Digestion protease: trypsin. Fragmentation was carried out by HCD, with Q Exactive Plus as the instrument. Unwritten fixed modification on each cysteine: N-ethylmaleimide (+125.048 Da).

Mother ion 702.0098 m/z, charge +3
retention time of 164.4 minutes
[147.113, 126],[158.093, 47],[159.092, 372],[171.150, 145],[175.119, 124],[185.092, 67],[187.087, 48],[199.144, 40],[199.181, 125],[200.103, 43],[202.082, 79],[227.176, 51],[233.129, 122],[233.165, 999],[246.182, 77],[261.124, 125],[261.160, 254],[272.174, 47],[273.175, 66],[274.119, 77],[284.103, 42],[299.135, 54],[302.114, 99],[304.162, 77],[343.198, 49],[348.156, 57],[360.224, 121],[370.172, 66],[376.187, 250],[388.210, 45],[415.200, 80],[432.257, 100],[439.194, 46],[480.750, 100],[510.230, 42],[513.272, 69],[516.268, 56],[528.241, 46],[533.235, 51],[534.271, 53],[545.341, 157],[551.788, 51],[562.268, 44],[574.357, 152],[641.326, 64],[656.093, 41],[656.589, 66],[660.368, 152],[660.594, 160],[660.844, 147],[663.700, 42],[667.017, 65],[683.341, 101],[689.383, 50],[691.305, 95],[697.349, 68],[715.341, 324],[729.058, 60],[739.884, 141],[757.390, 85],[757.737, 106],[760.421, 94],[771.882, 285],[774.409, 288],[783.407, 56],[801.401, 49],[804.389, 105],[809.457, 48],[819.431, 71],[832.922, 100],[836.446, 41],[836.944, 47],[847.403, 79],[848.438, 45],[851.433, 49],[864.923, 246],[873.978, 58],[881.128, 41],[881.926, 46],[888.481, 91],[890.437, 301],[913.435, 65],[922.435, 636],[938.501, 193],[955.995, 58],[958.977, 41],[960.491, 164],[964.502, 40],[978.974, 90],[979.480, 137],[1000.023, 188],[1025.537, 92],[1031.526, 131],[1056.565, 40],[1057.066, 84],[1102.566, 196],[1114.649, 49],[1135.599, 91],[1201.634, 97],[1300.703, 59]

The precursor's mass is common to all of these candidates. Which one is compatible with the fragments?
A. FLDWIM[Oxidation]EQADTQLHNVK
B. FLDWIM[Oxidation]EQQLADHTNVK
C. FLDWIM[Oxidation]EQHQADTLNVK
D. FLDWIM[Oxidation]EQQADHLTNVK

Which one? C, FLDWIM[Oxidation]EQHQADTLNVK. The number of matched b and y ions is 13 for A, 13 for B, 17 for C and 14 for D.

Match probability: 0.99
Peak annotations: a2 233.165 | y15^2 922.435 | imm. W 159.092 | y12^2 715.341 | y15-CH4SO^2 890.437 | y13^2 771.882 | b2 261.160 | b3 376.187 | y14^2 864.923 | y5 574.357 | y13-CH4SO^2 739.884 | y16^2+i 979.480 | y1 147.113 | y3 360.224 | y12-CH4SO^2 683.341 | y14-CH4SO^2 832.922 | int. DW 302.114 | y7 760.421 | y9 1025.537 | y8 888.481 | y16^2 978.974 | int. LDW 415.200 | y2 246.182 | int. DW-CO 274.119 | y9^2 513.272 | y15-H2O^2 913.435 | a4 534.271 | y6 689.383 | y3-NH3 343.198 | b4 562.268 | int. QA 200.103
Probably co-isolated: YPSNASAIAQQQDKVVAAWNDLKER [z=4] - y1 175.119 | b2 261.124 | y2 304.162 | b3 348.156 | y3 432.257 | b5 533.235 | y4 545.341 | y5 660.368 | b7 691.305 | y6 774.409 | b8 804.389 | y7 960.491 | y8 1031.526 | y9 1102.566 | y10 1201.634 | y11 1300.703